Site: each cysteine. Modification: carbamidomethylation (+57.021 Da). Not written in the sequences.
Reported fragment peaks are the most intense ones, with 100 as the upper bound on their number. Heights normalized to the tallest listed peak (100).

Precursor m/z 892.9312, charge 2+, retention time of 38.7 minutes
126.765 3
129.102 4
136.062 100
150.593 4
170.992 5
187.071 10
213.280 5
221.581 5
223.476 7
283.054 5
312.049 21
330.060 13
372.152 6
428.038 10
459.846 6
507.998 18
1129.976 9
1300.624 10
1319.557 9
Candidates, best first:
1. GEGQIQQDLQEQQQR (60%)
Measured neutral mass: 1783.848 Da
Peak labels:
* 187.071 = b2
* 372.152 = b4
* 1300.624 = y10

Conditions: The peptides come from proteins digested with trypsin.